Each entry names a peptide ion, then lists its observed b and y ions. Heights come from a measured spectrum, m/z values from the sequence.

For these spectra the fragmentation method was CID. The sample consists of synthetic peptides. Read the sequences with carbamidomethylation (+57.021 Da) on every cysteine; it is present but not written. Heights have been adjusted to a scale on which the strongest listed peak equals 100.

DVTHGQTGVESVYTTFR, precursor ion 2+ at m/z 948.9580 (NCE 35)
322.187 3 y2
423.235 7 y3
453.209 12 b4
510.231 11 b5
524.283 13 y4
638.289 22 b6
687.346 33 y5
694.346 2 y12++
722.857 6 y13++
739.337 13 b7
786.414 9 y6
788.368 2 b15++
791.386 100 y14++
796.358 7 b8
841.910 66 y15++
861.902 1 b16++
873.446 36 y7
891.444 52 y16++
895.427 37 b9
1002.489 41 y8
1024.469 17 b10
1101.557 12 y9
1111.501 4 b11
1158.579 56 y10
1210.570 10 b12
1259.627 54 y11
1373.633 9 b13
1387.685 17 y12
1444.707 68 y13
1474.681 2 b14
1581.766 4 y14
1722.797 3 b16

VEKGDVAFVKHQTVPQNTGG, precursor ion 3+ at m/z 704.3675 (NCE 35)
423.721 1 b8++
529.262 2 b5
573.263 45 y6
583.799 1 y11++
628.330 11 b6
633.333 2 y12++
669.862 6 b12++
672.331 6 y7
720.386 2 b13++
769.920 100 b14++
773.379 1 y8
791.920 2 y15++
818.446 2 b15++
846.436 2 b8
877.945 11 y17++
882.476 11 b16++
939.497 13 b17++
941.992 16 y18++
945.504 4 b9
1006.513 1 y19++
1038.496 1 y10

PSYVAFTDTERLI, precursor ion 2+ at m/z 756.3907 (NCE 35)
245.186 1 y2
348.155 12 b3
401.287 9 y3
447.224 17 b4
497.764 2 y8++
518.261 22 b5
530.330 9 y4
582.817 2 y10++
631.377 24 y5
634.301 100 b11++
664.348 3 y11++
665.329 21 b6
690.843 78 b12++
707.864 4 y12++
746.404 16 y6
766.377 2 b7
847.452 57 y7
881.404 13 b8
982.452 4 b9
994.520 77 y8
1065.557 72 y9
1111.494 5 b10
1164.626 18 y10
1267.595 8 b11
1327.689 7 y11
1380.679 1 b12
1414.721 3 y12

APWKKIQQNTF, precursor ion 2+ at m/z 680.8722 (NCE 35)
267.134 10 y2
355.176 24 b3
362.729 13 b6++
381.177 5 y3
426.758 4 b7++
439.740 6 y7++
483.271 30 b4
490.787 31 b8++
503.788 10 y8++
509.235 16 y4
547.809 51 b9++
596.827 76 y9++
598.333 98 b10++
611.366 24 b5
637.294 61 y5
645.354 100 y10++
724.450 54 b6
750.378 7 y6
852.509 58 b7
878.473 61 y7
980.568 36 b8
1006.568 47 y8
1094.611 8 b9
1192.647 23 y9

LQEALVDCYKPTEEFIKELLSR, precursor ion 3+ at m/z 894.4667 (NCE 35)
371.193 3 b3
373.232 1 y6++
375.235 3 y3
442.230 4 b4
488.319 5 y4
503.308 3 y8++
555.314 5 b5
567.830 2 y9++
610.803 1 b10++
617.362 11 y5
632.351 2 y10++
654.382 4 b6
682.875 1 y11++
709.853 2 b12++
731.401 21 y12++
745.457 12 y6
769.409 4 b7
774.374 1 b13++
795.448 14 y13++
838.895 3 b14++
858.541 11 y7
876.980 16 y14++
929.440 2 b8
956.995 40 y15++
968.972 1 b16++
1005.609 8 y8
1014.509 69 y16++
1064.043 77 y17++
1092.503 3 b9
1097.540 3 b18++
1120.585 42 y18++
1134.652 4 y9
1154.083 2 b19++
1156.104 48 y19++
1210.625 2 b20++
1220.598 100 b10
1263.694 1 y10
1284.654 3 y21++
1461.795 14 y12
1547.741 1 b13

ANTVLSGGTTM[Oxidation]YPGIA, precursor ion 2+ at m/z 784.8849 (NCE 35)
287.135 4 b3
357.213 59 y4
386.203 13 b4
499.287 41 b5
520.277 63 y5
586.320 17 b6
643.341 7 b7
667.312 13 y6
700.362 11 b8
768.360 30 y7
801.410 9 b9
869.407 9 y8
902.458 9 b10
926.429 13 y9
983.450 46 y10
1049.493 63 b11
1070.482 96 y11
1183.566 37 y12
1212.557 100 b12
1282.635 2 y13
1366.631 17 b14

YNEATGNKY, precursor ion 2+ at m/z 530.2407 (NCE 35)
182.081 18 y1
278.114 57 b2
310.176 13 y2
391.688 1 y7++
407.156 34 b3
424.219 7 y3
439.704 7 b8++
448.709 5 y8++
478.193 25 b4
481.241 47 y4
579.241 17 b5
582.288 84 y5
636.262 8 b6
653.325 74 y6
750.305 9 b7
782.368 100 y7
878.400 44 b8
896.411 16 y8

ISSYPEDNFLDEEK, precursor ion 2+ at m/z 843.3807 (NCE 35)
405.198 7 y3
451.219 3 b4
520.225 5 y4
618.275 35 y10++
633.309 3 y5
699.807 14 y11++
743.323 6 y12++
780.377 3 y6
786.839 4 y13++
792.341 3 b7
894.420 6 y7
1009.447 5 y8
1138.490 4 y9
1166.536 1 b10
1235.543 100 y10
1281.563 3 b11
1398.606 3 y11
1410.606 1 b12
1485.638 4 y12
1539.649 1 b13

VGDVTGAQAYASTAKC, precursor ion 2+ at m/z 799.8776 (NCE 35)
272.124 14 b3
307.143 17 y2
371.193 9 b4
378.181 13 y3
436.203 1 y8++
472.240 11 b5
479.228 22 y4
529.262 5 b6
564.261 2 y11++
566.260 62 y5
600.299 18 b7
614.785 6 y12++
637.297 65 y6
664.319 10 y13++
710.857 11 b15++
721.833 2 y14++
728.357 24 b8
750.343 4 y15++
871.398 74 y8
962.458 37 b10
999.456 59 y9
1033.495 42 b11
1070.494 29 y10
1120.527 14 b12
1127.515 100 y11
1221.575 8 b13
1228.563 93 y12
1292.612 28 b14
1327.631 4 y13
1420.707 16 b15
1442.658 1 y14

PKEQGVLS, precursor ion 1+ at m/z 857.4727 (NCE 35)
355.198 4 b3
483.256 4 b4
503.282 4 y5
540.278 2 b5
632.325 2 y6
639.346 51 b6
752.430 100 b7
760.420 2 y7

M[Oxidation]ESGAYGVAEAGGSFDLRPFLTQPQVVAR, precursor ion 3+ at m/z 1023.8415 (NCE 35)
492.176 3 b5
628.362 2 y11++
655.239 5 b6
669.404 5 y6
706.412 5 y12++
712.261 2 b7
762.954 39 y13++
797.463 1 y7
811.329 8 b8
820.468 4 y14++
882.366 4 b9
894.002 6 y15++
898.510 4 y8
907.904 7 b18++
937.518 7 y16++
966.029 16 y17++
994.539 25 y18++
1011.595 5 y9
1029.965 15 b20++
1082.446 6 b11
1086.507 3 b21++
1094.579 37 y20++
1130.098 100 y21++
1139.467 2 b12
1179.632 19 y22++
1196.489 1 b13
1201.060 4 b23++
1208.143 43 y23++
1255.716 11 y11
1289.674 64 y24++
1325.193 11 y25++
1353.703 33 y26++
1363.150 1 b26++
1397.220 35 y27++
1412.684 2 b27++
1461.741 2 y28++
1524.901 3 y13
1545.616 4 b16
1658.700 1 b17

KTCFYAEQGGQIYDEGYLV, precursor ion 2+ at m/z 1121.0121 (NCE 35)
390.181 2 b3
394.234 1 y3
451.255 2 y4
537.249 8 b4
571.750 4 b10++
580.298 5 y5
635.780 2 b11++
692.322 3 b12++
695.325 7 y6
700.312 22 b5
771.349 25 b6
773.853 3 b13++
831.367 7 b14++
858.388 26 y7
895.888 8 b15++
900.392 45 b7
924.399 18 b16++
971.472 17 y8
1028.451 49 b8
1062.473 100 b18++
1085.472 27 b9
1099.531 19 y9
1142.494 11 b10
1156.552 6 y10
1213.573 24 y11
1270.552 37 b11
1341.632 20 y12
1383.636 71 b12
1470.675 15 y13
1541.712 14 y14
1546.699 41 b13
1661.726 20 b14
1704.775 7 y15
1790.769 15 b15
1847.791 7 b16
1851.844 2 y16

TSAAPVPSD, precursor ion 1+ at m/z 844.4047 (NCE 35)
318.130 36 y3
331.161 5 b4
428.214 4 b5
514.251 54 y5
527.282 100 b6
585.288 15 y6
624.335 1 b7
656.325 7 y7
711.367 11 b8